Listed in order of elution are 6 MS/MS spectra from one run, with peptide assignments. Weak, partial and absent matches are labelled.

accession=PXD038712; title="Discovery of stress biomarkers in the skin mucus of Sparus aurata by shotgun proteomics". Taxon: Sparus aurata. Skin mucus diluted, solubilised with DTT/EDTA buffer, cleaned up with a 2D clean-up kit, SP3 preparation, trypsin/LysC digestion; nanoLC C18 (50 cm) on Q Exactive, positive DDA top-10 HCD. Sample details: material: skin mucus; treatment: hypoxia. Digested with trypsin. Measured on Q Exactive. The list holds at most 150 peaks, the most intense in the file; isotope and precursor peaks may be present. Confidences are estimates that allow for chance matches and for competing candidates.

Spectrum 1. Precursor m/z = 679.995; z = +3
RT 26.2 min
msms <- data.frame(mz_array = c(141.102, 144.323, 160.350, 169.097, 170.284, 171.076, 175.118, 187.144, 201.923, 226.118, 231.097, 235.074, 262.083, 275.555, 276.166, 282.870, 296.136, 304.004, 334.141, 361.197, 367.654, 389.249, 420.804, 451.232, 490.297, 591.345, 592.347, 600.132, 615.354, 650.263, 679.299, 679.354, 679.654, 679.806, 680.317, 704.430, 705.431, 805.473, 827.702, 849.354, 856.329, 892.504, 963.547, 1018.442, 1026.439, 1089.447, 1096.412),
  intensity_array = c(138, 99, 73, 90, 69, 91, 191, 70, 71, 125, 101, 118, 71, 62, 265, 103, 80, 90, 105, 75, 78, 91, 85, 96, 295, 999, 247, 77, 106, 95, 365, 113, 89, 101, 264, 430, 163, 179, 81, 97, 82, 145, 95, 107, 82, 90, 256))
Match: TERHSSTSSDGSTITTITR with an M+1 precursor
Match confidence: very likely
Other possibilities: none close
Calculated monoisotopic mass: 2035.9770 Da
Backbone bonds with an ion: 9 of 18
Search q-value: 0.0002
Measured neutral mass: 2036.963 Da (M+1 peak)
Labelled peaks:
y5	591.345
y6	704.430
y4	490.297
y2	276.166
y5 M+1	592.347
y1	175.118
y7	805.473
y6 M+1	705.431
y8	892.504
b2	231.097
y3	389.249

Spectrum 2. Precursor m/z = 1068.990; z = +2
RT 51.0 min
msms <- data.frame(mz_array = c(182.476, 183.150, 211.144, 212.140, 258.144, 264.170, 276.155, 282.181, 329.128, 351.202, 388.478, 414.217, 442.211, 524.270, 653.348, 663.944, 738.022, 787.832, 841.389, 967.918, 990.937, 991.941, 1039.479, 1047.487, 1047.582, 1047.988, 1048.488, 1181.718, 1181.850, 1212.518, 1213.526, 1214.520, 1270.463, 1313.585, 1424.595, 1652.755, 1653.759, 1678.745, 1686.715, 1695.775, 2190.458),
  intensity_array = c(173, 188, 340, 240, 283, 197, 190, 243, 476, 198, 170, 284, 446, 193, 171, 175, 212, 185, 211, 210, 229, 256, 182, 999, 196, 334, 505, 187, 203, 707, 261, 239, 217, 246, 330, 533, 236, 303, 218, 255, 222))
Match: LPAC(cam)PRQ(deam)TPNC(cam)DTTTFEK
Match confidence: likely
Other possibilities: LPAC(cam)PRQTPNC(cam)DTTTFEK with an M+1 precursor [long shot]
Measured neutral mass: 2135.965 Da
Labelled peaks under the best match:
y10	1212.518
int. PAC(cam)	329.128
b4	442.211
b2	211.144
y12-H2O	1424.595
y14-NH3	1678.745
a4	414.217
y2-H2O	258.144
y10 M+1	1213.526
y14	1695.775
b3	282.181
y10 M+2	1214.520
y7	841.389
b3-H2O	264.170
y4	524.270
y2	276.155
a2	183.150

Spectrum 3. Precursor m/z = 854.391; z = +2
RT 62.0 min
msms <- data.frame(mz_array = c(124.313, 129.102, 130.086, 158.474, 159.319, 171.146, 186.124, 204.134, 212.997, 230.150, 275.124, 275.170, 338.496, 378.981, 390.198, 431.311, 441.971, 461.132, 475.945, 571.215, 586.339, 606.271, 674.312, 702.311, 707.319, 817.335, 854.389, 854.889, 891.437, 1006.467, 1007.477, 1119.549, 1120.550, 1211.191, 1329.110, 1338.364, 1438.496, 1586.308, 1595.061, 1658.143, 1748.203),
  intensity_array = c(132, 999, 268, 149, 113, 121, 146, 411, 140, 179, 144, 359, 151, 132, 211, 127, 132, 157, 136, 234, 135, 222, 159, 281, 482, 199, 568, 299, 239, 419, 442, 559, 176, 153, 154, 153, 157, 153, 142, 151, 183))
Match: C(pyrocam)SETKLDAITTDDAGK
Match confidence: likely
Other possibilities: none close
Measured neutral mass: 1706.767 Da
Labelled peaks:
y1-H2O	129.102
parent++	854.389
y11	1119.549
y7	707.319
y10 M+1	1007.477
y10	1006.467
y2	204.134
y3	275.170
parent++ M+1	854.889
b6	702.311
y1-NH3	130.086
y9	891.437
b5-H2O	571.215
y6	606.271
y4	390.198
b7	817.335
int. TK	230.150
y11 M+1	1120.550
a6	674.312
b4	461.132
y2-H2O	186.124

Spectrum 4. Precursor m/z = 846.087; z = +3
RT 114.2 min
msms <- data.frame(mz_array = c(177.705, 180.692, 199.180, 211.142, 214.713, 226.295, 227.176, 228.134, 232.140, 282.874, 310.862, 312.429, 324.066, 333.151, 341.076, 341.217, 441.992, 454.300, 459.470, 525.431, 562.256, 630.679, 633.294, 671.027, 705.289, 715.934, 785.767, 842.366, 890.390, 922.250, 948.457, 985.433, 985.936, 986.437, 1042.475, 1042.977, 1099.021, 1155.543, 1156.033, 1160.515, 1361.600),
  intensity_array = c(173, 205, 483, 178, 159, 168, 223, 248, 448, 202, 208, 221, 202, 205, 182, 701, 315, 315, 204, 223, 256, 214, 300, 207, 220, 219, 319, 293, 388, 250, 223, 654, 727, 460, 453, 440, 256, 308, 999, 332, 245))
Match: no reliable match
Measured neutral mass: 2535.239 Da

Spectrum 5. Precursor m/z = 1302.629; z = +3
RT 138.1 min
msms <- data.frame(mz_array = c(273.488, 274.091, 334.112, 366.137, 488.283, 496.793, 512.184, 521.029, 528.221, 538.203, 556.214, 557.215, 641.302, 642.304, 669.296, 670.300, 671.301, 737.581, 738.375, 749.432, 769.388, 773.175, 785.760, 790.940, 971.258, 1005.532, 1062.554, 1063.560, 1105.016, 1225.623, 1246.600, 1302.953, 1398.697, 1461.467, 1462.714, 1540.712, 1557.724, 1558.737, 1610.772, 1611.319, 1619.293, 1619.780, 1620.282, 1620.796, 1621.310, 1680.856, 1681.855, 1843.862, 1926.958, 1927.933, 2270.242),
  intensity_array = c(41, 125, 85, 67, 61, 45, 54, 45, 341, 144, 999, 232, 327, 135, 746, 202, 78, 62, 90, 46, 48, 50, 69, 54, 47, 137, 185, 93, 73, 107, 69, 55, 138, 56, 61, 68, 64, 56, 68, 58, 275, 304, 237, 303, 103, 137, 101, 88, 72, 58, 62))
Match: YN(-nh3)GTHIPESPLQFYVNHASSPSVTAYGPGLSYGVANK
Match confidence: long shot
Other possibilities: none close
Measured neutral mass: 3904.865 Da
Labelled peaks:
b5	556.214
b6	669.296
a5	528.221
a6	641.302
y31++	1619.293
b5 M+1	557.215
b6 M+1	670.300
y11	1062.554
b5-H2O	538.203
y10	1005.532
y17	1680.856
a6 M+1	642.304
y12	1225.623
y17 M+1	1681.855
y11 M+1	1063.560
y7	738.375
b16	1843.862
b6 M+2	671.301
y31-NH3++	1610.772
y5	488.283

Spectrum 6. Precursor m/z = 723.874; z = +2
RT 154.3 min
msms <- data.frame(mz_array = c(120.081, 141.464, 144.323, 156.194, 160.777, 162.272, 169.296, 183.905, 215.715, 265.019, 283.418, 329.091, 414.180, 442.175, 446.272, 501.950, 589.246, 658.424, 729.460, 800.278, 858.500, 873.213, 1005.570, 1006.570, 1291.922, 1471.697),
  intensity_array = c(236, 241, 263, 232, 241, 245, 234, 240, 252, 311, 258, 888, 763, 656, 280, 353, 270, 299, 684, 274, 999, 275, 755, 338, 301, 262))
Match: C(cam)AN(-nh3)IFEALVGTLR
Match confidence: likely
Other possibilities: none close
Measured neutral mass: 1445.733 Da
Labelled peaks:
y8	858.500
b3	329.091
a4	414.180
y9	1005.570
y7	729.460
b4	442.175
y9 M+1	1006.570
y6	658.424
y4	446.272
b5	589.246
immonium F	120.081